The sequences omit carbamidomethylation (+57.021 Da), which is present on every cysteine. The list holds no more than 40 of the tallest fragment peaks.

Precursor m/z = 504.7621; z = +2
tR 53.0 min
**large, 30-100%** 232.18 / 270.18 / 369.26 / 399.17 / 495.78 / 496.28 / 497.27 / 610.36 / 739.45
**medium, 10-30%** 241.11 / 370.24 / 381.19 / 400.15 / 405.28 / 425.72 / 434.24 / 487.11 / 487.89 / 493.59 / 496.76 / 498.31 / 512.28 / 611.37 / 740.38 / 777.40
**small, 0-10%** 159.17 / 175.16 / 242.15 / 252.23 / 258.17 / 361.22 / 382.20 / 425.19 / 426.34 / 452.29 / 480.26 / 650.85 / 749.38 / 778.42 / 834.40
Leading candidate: [Formyl]-LQELQHGR
Confidence: 0.90
Modified residues: formylation on the N-terminus
Monoisotopic mass: 1007.5148 Da
Mass error: -5.1 ppm
Intensity explained: 74%
Measured neutral mass: 1007.510 Da
Order not fixed by the main ion series: none
Interpreted peaks:
399.17	b3
497.27	y4
369.26	y3
495.78	prec-H2O^2
610.36	y5
739.45	y6
232.18	y2
270.18	b2
777.40	b6
498.31	y4 13C
740.38	y6 13C
400.15	b3 13C
381.19	b3-H2O
611.37	y5 13C
512.28	b4
434.24	y7^2
252.23	b2-H2O
480.26	y4-NH3
175.16	y1
361.22	y6-H2O^2
778.42	b6 13C
749.38	a6
425.19	y7-H2O^2
834.40	b7

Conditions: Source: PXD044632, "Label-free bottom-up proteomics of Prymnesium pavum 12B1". Species: Prymnesium parvum. The protease here was trypsin. Acquisition details: instrument Orbitrap Fusion, fragmentation CID. Fragment masses are of low resolution, good to about 0.5 m/z.